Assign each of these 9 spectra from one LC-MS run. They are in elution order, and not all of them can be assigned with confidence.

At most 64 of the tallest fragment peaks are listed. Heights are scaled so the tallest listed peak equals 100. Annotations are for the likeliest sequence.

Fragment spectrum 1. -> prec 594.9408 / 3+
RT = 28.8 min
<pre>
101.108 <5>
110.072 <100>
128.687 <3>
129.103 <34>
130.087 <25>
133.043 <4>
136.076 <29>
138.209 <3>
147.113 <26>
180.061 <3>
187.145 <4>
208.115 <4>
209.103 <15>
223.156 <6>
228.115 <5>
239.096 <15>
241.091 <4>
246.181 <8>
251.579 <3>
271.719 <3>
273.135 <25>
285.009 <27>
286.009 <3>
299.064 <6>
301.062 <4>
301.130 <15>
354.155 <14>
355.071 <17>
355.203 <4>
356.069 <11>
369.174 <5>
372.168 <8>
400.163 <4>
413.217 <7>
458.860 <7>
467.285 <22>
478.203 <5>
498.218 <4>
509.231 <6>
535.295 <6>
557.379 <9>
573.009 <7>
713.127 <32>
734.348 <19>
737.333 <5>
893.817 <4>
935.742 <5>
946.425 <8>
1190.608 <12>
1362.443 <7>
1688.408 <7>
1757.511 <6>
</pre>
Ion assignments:
ion	m/z
y1 +K	147.113
y2 +V	246.181
b2 +HY	301.130
b3 +A	372.168
b4 +H	509.231
b6 +ID	737.333
b6++	369.174
y1-H2O	129.103
y1-NH3	130.087
b3-H2O	354.155
a2	273.135
int. AH	209.103
int. PGHAD	478.203
immonium K	101.108
immonium H	110.072
immonium C(cam)	133.043
immonium Y	136.076
Proposed sequence: HYAHIDC[Carbamidomethyl]PGHADYVK, very likely
PTMs: carbamidomethylation on C7 | Observed mass: 1781.801 Da

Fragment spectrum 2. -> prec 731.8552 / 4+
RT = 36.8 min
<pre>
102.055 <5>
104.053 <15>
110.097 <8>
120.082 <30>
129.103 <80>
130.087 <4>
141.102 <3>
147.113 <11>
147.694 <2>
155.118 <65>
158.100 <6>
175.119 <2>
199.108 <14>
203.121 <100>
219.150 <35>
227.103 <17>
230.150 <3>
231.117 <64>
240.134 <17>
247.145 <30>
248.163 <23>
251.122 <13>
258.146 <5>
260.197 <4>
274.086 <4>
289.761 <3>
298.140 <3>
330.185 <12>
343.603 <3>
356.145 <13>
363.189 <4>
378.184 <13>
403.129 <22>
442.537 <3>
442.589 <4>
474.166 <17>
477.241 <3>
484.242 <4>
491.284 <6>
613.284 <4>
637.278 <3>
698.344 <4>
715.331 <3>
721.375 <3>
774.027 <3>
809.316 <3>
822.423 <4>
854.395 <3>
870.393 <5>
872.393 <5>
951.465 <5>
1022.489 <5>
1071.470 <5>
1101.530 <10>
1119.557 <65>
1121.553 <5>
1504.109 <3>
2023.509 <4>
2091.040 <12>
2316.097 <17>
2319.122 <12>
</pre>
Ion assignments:
ion	m/z
y1 +K	147.113
y2 +T	248.163
y3 +D	363.189
y4 +K	491.284
y6 +TE	721.375
y7 +T	822.423
y8 +E	951.465
y10 +PA	1119.557
b2 +VM	231.117
b3 +V	330.185
y1-H2O	129.103
y1-NH3	130.087
y2-H2O	230.150
a2	203.121
int. PE-CO	199.108
int. VF-CO	219.150
int. PE	227.103
int. EK-H2O	240.134
int. VF	247.145
int. EK	258.146
int. PAE	298.140
int. PEE	356.145
int. MVF	378.184
int. PEEK	484.242
int. PEEKE	613.284
immonium E	102.055
immonium M	104.053
immonium F	120.082
Proposed sequence: VMVFMPEEKEGAEAEKPAETTEKDTK, very likely
PTMs: none | Source protein: Protein GrpE (grpE, A0A0B7GTD2) | Observed mass: 2923.392 Da

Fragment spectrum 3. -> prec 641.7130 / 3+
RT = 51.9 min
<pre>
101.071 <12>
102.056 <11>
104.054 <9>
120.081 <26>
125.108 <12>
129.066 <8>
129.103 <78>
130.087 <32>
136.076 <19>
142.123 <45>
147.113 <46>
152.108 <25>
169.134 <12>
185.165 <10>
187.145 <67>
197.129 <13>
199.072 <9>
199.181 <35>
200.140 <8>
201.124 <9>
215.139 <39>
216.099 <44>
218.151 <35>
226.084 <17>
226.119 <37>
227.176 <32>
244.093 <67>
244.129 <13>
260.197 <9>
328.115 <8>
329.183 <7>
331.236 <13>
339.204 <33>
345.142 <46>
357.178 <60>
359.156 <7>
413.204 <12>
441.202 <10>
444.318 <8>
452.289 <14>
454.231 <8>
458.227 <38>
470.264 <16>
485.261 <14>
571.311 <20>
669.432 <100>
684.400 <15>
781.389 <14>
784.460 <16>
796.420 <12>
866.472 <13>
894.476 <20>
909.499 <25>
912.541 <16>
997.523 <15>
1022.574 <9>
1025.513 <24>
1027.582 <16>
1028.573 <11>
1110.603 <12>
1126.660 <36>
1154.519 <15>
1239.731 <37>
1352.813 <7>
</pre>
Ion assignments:
ion	m/z
y1 +K	147.113
y2 +A	218.151
y3 +I	331.236
y4 +L	444.318
y6 +PQ	669.432
y7 +D	784.460
y9 +DK	1027.582
y10 +V	1126.660
y11 +I	1239.731
y12 +I	1352.813
b2 +LT	215.139
b3 +N	329.183
b4 +E	458.227
b5 +I	571.311
b6 +I	684.400
y1-H2O	129.103
y1-NH3	130.087
y2-H2O	200.140
y2-NH3	201.124
b2-H2O	197.129
b4-NH3	441.202
a2	187.145
int. PQL	339.204
int. TNE	345.142
int. NEI	357.178
int. DKD	359.156
int. PQLI	452.289
int. DPQL	454.231
int. NEII	470.264
immonium Q	101.071
immonium E	102.056
Proposed sequence: LTNEIIIVDKDPQLIAK, near certain
PTMs: none | Observed mass: 1922.117 Da

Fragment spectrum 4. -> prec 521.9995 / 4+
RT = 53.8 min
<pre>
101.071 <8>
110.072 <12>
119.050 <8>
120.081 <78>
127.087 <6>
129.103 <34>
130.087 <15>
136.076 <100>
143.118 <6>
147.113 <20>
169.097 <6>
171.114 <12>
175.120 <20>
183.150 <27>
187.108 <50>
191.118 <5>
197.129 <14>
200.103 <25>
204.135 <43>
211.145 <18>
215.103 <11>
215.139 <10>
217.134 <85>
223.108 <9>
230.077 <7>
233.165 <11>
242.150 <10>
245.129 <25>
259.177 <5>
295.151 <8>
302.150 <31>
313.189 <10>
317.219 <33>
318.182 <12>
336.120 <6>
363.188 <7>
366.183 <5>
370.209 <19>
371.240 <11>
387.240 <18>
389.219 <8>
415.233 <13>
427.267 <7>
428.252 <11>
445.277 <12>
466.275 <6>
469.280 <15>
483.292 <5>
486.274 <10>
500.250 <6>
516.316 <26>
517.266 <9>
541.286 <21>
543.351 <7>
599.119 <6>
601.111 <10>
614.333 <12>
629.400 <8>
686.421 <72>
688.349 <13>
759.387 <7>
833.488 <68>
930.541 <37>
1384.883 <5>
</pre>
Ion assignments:
ion	m/z
y1 +R	175.120
y5	541.286
y6 +F	688.349
y7 +A	759.387
y10+++ +VND	363.188
y2-NH3	295.151
y3-NH3	366.183
a2	215.139
int. YGD	336.120
immonium H	110.072
immonium F	120.081
immonium Y	136.076
Proposed sequence: ELASYGDVYVNDAFGTAHR, very likely
PTMs: none | Observed mass: 2083.969 Da
Another precursor seems to contribute: IPFGIAQIGK (2+, m/z 522.32): y1 147.113, y2 204.135, b2 211.145, y3 317.219, b4 415.233, y4 445.277, y5 516.316, y6 629.400, y7 686.421, y8 833.488, y9 930.541

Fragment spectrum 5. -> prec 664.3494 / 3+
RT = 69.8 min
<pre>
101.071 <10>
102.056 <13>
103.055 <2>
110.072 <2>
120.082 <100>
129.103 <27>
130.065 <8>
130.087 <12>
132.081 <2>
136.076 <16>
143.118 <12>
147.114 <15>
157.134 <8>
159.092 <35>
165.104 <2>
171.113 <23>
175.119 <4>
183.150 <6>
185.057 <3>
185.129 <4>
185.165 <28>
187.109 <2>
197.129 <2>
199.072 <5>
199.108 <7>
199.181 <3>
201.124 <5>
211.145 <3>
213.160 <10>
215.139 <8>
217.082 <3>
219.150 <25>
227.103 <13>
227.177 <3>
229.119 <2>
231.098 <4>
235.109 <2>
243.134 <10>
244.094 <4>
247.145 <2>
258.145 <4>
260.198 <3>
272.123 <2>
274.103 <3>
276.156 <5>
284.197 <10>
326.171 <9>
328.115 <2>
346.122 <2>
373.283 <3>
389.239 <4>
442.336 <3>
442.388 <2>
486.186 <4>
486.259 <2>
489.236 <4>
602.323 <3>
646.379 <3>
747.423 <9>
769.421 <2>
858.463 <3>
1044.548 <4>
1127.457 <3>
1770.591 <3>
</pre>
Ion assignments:
ion	m/z
y1 +K	147.114
y2 +L	260.198
y3 +L	373.283
y6 +SAD	646.379
y7 +T	747.423
b2 +VA	171.113
b3 +L	284.197
y1-H2O	129.103
y1-NH3	130.087
y8-NH3	858.463
y9-NH3	1044.548
a2	143.118
int. AL-CO	157.134
int. AL	185.129
int. LV-CO	185.165
int. LL-CO	199.181
int. DL-CO	201.124
int. LV	213.160
int. LL	227.177
int. DL	229.119
int. VGD	272.123
int. SAD	274.103
immonium Q	101.071
immonium F	120.082
immonium W	159.092
Proposed sequence: VALVGDFNNWQTSADLLK, very likely
PTMs: none | Source protein: Glycoside hydrolase (FUT82_05255, A0A0B7GQ98) | Observed mass: 1990.026 Da

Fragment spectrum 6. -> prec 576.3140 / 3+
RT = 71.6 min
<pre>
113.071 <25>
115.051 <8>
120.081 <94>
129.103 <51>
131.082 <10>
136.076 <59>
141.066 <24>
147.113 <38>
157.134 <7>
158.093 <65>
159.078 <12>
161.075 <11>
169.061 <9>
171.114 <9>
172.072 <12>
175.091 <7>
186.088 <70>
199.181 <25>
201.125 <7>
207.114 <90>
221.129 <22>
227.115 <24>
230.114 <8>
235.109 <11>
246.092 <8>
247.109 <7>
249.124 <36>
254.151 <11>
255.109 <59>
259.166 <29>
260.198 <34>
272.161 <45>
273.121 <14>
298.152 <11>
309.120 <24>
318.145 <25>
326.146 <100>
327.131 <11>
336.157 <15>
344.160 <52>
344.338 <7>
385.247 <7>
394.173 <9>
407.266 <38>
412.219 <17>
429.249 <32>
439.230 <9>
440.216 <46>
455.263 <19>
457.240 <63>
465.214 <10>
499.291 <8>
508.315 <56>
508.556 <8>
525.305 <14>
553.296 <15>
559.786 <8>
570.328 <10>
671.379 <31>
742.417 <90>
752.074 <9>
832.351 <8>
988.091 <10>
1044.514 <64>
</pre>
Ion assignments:
ion	m/z
y1 +K	147.113
y2 +L	260.198
y3 +F	407.266
y4 +T	508.315
y5 +Y	671.379
y6 +A	742.417
y10	1044.514
b2 +NA	186.088
b3 +S	273.121
b4 +A	344.160
b5 +L	457.240
b6 +I	570.328
y1-H2O	129.103
b2-NH3	169.061
b3-H2O	255.109
b4-H2O	326.146
b4-NH3	327.131
b5-H2O	439.230
b5-NH3	440.216
b6-NH3	553.296
a2	158.093
a5	429.249
int. GG	115.051
int. AS-CO	131.082
int. AS-H2O	141.066
int. AS	159.078
int. IG	171.114
int. GGG	172.072
int. AY-CO	207.114
int. TF-CO	221.129
int. ASA	230.114
int. AY	235.109
int. GGM	246.092
int. TF	249.124
int. SAL-H2O	254.151
int. SAL	272.161
int. AYT-H2O	318.145
int. AYT	336.157
int. SALI	385.247
immonium F	120.081
immonium Y	136.076
Proposed sequence: NASALIIGGGMAYTFLK, near certain
PTMs: none | Source protein: Phosphoglycerate kinase (pgk, A0A0B7GTT2) | Observed mass: 1725.920 Da

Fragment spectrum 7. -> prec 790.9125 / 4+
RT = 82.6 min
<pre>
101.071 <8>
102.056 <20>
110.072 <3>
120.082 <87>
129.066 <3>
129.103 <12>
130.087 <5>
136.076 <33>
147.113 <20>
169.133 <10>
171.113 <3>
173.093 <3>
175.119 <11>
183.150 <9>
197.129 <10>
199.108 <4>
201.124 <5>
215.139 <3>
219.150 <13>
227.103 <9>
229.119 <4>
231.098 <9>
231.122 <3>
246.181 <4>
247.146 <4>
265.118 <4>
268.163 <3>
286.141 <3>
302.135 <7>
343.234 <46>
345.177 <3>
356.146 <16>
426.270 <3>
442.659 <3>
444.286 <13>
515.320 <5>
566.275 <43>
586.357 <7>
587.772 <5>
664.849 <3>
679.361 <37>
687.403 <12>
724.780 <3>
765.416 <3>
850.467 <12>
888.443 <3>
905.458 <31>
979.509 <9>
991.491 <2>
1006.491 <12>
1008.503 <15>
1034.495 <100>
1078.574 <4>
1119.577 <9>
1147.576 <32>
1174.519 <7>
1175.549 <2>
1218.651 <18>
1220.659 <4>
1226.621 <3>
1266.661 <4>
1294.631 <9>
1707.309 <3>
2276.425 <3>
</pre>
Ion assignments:
ion	m/z
y1 +R	175.119
y6	765.416
y9 +GGE	1008.503
y11 +PL	1218.651
b10	1174.519
b10++	587.772
y9-NH3	991.491
y12-H2O++	664.849
immonium Q	101.071
immonium E	102.056
immonium H	110.072
immonium Y	136.076
Proposed sequence: KHTEYTEAVDIITEALQPLGGEYVNTIR, toss-up
Observed mass: 3159.621 Da
Another precursor seems to contribute: RFFDLPEEIFVEYTAATPVK (3+, m/z 791.41): y1 147.113, y2 246.181, y3 343.234, y5 515.320, y6 586.357, y7 687.403, y8 850.467, y9 979.509, b8 1034.495, y10 1078.574, b9 1147.576

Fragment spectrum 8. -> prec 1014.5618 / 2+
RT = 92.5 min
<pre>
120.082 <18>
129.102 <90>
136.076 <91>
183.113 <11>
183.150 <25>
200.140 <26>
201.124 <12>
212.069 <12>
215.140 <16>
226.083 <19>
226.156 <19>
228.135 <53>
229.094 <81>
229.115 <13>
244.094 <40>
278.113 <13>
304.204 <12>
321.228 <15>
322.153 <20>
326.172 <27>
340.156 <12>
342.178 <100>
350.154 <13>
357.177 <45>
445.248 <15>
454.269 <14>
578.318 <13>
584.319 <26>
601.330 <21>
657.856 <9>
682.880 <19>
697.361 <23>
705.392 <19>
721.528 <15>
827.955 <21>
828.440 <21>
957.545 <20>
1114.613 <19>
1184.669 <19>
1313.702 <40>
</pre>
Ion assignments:
ion	m/z
b2 +KP	226.156
b4 +LD	454.269
b5 +F	601.330
b8 +KDI	957.545
b10 +LN	1184.669
b11 +E	1313.702
b14++ +INN	827.955
b3-H2O	321.228
b5-NH3	584.319
b12-NH3++	705.392
int. PLD	326.172
int. INN	342.178
int. LNE	357.177
immonium F	120.082
Proposed sequence: KPLDFKDILNEINNLIE, very likely
PTMs: none | Observed mass: 2027.109 Da

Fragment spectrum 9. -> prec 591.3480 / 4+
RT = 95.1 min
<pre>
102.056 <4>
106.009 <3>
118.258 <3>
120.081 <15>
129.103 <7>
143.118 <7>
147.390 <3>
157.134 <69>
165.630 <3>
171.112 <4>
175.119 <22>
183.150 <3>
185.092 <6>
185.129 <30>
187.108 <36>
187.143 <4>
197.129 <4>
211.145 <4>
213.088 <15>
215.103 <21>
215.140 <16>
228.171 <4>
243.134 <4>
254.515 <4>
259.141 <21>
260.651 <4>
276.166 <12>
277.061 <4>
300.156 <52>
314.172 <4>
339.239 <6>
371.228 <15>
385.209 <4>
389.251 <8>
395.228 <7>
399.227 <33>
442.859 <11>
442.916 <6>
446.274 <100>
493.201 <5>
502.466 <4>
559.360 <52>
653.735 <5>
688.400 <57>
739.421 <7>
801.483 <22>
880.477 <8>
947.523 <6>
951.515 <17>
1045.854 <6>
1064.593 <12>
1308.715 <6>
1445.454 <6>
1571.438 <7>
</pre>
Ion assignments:
ion	m/z
y1 +R	175.119
y2 +T	276.166
y3 +I	389.251
y4 +G	446.274
y5 +L	559.360
y6 +E	688.400
y7 +I	801.483
b2 +AI	185.129
b3 +D	300.156
b4 +V	399.227
y2-NH3	259.141
a2	157.134
a4	371.228
int. LG-CO	143.118
int. LG	171.112
int. PL-CO	183.150
int. PD-CO	185.092
int. DV-CO	187.108
int. TL-CO	187.143
int. VP	197.129
int. PL	211.145
int. PD	213.088
int. DV	215.103
int. TL	215.140
int. IE	243.134
int. DVV	314.172
int. PLK	339.239
immonium E	102.056
Proposed sequence: AIDVVPDPLKTLDALIELGITR, very likely
PTMs: none | Source protein: PF03932 family protein CutC (cutC, A0A0B7GXN4) | Observed mass: 2361.363 Da

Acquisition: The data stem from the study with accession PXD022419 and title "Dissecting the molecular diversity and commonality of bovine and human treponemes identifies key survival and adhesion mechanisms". The sample: material: cell pellet. Proteins were digested with trypsin. MS used: Q Exactive.